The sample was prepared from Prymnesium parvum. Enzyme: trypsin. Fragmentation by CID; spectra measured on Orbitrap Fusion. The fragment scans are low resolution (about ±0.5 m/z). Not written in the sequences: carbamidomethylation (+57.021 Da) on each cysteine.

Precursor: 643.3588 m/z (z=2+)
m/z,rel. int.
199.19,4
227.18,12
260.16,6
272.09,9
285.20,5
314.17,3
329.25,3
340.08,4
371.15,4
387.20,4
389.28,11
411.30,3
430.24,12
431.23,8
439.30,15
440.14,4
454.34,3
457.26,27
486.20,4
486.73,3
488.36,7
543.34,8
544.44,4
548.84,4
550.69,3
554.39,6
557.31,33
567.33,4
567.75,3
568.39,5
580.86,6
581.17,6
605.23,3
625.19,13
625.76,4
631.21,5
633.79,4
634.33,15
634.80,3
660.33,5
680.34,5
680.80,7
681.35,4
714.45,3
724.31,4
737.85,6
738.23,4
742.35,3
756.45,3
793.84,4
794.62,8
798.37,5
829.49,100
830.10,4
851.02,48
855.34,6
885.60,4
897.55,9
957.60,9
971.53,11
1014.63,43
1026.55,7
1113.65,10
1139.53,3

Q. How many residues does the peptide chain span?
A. Its length is 12 residues.

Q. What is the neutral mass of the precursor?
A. That works out to 1284.703 Da: (m/z − 1.00728) × 2.

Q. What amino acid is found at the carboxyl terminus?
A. Lysine, K.

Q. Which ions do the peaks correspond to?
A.
ion	m/z
y2 +LK	260.16
y3 +E	389.28
y4 +V	488.36
y7 +PML	829.49
y8 +Q	957.60
y9 +G	1014.63
y10 +V	1113.65
y10^2	557.31
b3 +TAV	272.09
b4 +G	329.25
b5 +Q	457.26
b6 +P	554.39
b8 +ML	798.37
b9 +V	897.55
b10 +E	1026.55
y6-H2O	714.45
b5-H2O	439.30
p-H2O^2	634.33

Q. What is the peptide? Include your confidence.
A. TAVGQPMLVELK - 0.99